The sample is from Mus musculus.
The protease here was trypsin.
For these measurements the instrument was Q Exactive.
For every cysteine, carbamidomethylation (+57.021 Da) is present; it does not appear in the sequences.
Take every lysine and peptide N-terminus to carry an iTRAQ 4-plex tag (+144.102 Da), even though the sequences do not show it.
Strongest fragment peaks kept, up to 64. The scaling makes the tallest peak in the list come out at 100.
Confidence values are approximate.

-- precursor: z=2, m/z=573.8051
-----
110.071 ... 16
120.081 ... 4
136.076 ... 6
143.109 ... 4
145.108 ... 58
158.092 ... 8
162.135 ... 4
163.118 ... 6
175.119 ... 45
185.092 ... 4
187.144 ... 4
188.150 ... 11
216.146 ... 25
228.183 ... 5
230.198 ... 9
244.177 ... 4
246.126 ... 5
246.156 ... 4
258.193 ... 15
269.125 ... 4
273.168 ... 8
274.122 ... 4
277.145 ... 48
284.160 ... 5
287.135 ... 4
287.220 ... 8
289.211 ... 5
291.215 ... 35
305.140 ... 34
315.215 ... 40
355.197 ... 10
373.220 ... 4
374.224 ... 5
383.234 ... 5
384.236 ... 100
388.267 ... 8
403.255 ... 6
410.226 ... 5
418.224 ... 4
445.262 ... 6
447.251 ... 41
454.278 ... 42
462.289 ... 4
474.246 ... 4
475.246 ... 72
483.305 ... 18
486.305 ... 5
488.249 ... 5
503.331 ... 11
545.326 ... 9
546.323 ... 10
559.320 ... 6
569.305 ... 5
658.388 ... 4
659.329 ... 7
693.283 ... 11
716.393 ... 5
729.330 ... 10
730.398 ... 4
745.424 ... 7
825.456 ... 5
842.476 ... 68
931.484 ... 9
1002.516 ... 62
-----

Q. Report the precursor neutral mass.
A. The calculation (m/z − 1.00728) × 2 returns 1145.596 Da.

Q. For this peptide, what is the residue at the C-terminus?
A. Arginine (R).

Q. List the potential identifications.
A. CPSVALAER
Match confidence: 99%

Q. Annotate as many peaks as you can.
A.
y8	842.476
intact tag	145.108
a1	277.145
y1	175.119
b1	305.140
internal-PSVA	355.197
y1-NH3	158.092
b5	659.329
y7	745.424
y5	559.320
internal-PSV	284.160
y6	658.388
y2-NH3	287.135

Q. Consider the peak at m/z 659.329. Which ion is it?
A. The ion observed at m/z 659.329 is b5. It represents the first 5 residues (CPSVA), charge 1+.